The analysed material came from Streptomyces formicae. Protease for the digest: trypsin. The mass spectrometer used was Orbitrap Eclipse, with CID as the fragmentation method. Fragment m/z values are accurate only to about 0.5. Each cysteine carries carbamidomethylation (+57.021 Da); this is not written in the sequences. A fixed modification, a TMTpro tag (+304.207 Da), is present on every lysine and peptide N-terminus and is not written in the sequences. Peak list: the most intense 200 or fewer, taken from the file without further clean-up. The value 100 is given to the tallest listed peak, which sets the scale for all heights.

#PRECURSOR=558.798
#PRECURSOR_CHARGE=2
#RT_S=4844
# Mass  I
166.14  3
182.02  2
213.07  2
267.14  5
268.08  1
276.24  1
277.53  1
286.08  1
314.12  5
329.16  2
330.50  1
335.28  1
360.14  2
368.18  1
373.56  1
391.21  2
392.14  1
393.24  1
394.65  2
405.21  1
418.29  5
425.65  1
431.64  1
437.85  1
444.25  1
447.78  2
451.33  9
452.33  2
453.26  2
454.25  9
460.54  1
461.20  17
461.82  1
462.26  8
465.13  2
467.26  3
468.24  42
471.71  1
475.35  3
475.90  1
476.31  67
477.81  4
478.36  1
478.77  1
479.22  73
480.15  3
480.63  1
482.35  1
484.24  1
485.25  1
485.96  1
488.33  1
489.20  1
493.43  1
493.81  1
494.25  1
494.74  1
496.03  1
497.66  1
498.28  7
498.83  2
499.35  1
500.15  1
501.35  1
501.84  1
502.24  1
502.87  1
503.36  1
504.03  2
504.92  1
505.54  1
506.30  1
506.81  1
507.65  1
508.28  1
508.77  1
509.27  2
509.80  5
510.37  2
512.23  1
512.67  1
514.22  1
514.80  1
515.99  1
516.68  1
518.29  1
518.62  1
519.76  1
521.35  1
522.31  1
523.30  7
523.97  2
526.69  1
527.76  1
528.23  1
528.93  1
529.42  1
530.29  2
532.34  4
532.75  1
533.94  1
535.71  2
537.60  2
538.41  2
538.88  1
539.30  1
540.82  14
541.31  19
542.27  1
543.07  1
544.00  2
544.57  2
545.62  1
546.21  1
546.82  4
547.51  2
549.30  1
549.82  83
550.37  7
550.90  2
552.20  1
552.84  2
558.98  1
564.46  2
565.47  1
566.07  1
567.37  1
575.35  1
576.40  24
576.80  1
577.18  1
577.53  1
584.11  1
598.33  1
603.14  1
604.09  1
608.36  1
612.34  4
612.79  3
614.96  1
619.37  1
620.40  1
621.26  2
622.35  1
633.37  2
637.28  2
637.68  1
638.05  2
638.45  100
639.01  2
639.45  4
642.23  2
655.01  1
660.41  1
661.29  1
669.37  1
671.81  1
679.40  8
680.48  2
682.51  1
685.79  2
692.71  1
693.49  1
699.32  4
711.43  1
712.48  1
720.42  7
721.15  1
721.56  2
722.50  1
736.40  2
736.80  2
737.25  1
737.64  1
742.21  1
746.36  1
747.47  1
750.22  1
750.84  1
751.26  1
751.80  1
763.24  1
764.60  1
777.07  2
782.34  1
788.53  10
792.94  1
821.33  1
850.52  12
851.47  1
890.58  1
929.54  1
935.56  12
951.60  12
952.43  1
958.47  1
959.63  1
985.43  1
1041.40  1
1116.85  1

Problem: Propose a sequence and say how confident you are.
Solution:
1) IGYPDTF, very likely

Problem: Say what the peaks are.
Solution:
y1: 166.14
y2: 267.14
b1: 418.29
y4-H2O: 461.20
b2: 475.35
y4: 479.22
y4 iso1: 480.15
precursor-H2O 2+: 549.82
b3: 638.45
y5: 642.23
y6: 699.32
b5: 850.52
b5 iso1: 851.47
b6: 951.60
b6 iso1: 952.43

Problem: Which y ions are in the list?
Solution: y1, y2, y4, y5 and y6.

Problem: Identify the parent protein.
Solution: Peptidase, M13 family (PepO) (KY5_7856, A0A291QN07), residues 395 to 401.

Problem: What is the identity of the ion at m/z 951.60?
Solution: Peak at m/z 951.60, assigned b6: the first 6 residues (IGYPDT), charge 1+.

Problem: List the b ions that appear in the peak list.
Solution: b1, b2, b3, b5 and b6.